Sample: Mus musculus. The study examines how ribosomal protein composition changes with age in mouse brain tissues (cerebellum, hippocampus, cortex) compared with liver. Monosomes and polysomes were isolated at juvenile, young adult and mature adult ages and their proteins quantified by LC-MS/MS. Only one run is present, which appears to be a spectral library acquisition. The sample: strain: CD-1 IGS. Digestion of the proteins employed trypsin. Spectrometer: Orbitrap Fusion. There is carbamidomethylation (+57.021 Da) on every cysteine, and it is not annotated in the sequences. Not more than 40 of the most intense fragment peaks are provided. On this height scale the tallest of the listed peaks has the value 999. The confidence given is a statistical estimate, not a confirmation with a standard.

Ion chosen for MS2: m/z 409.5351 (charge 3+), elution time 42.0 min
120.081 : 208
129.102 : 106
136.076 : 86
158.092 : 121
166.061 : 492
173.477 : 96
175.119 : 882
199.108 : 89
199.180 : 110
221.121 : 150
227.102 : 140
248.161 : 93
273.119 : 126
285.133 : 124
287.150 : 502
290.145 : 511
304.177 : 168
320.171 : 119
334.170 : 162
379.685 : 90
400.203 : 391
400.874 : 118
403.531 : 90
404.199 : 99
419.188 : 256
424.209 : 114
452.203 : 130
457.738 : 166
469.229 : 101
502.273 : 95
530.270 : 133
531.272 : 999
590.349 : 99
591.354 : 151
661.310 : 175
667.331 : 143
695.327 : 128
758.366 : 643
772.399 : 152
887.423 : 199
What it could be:
* [Formyl]-HFRPELEDR, 90%
Chemical formula: C53H79N17O17 | Calculated monoisotopic mass: 1225.5840 Da | Mass error: -0.4 ppm | Share of listed intensity explained: 68% | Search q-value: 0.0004 | From protein: NADH dehydrogenase [ubiquinone] flavoprotein 1, mitochondrial (Ndufv1, Q91YT0) | Location: 441-449
Marked peaks: y8^2 = 531.272 | y1 = 175.119 | y6 = 758.366 | y2 = 290.145 | b1 = 166.061 | y3 = 419.188 | immonium F = 120.081 | y5 = 661.310 | internal-FR = 304.177 | y7^2 = 457.738 | a5 = 667.331 | internal-PE = 227.102 | internal-FRPE = 530.270 | b3-NH3 = 452.203 | b5 = 695.327 | y2-NH3 = 273.119 | a2 = 285.133 | y1-NH3 = 158.092 | b3 = 469.229 | parent-H2O^3 = 403.531 | y6^2 = 379.685 | internal-PE-CO = 199.108